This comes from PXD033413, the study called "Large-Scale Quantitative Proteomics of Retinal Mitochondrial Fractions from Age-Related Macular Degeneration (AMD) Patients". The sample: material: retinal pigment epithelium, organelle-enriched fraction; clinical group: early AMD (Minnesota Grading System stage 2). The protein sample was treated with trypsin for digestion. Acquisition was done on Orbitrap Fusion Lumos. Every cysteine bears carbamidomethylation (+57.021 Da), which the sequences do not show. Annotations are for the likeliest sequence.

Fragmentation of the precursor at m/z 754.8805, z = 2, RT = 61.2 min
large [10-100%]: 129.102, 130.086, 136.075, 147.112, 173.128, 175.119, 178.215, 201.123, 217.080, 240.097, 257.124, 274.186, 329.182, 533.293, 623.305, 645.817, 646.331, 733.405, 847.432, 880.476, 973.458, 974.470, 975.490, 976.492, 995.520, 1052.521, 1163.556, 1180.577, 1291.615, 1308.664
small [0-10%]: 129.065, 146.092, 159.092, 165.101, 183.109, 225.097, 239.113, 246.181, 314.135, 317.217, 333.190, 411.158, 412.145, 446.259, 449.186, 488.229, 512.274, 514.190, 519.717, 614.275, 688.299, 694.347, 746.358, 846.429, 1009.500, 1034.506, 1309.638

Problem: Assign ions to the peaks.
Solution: 129.102 = y1-H2O, 130.086 = y1-NH3, 147.112 = y1, 173.128 = a2, 201.123 = b2, 217.080 = SE internal, 246.181 = y2, 257.124 = QQ internal, 317.217 = y3, 329.182 = b3, 446.259 = y4, 533.293 = y5, 645.817 = y12-H2O++, 733.405 = y7, 746.358 = precursor-NH3++, 880.476 = y8, 995.520 = y9, 1034.506 = y10-H2O, 1052.521 = y10, 1163.556 = y11-NH3, 1180.577 = y11, 1291.615 = y12-NH3

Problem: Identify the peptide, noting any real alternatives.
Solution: TVQQGDFSLSEAVK
P(correct): 99%

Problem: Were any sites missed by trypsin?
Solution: There are none.

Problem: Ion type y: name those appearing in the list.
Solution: y1, y2, y3, y4, y5, y7, y8, y9, y10 and y11.

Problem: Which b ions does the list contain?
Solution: b2 and b3.

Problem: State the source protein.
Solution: Threonine synthase-like 2 (THNSL2, Q86YJ6), residues 294 to 307.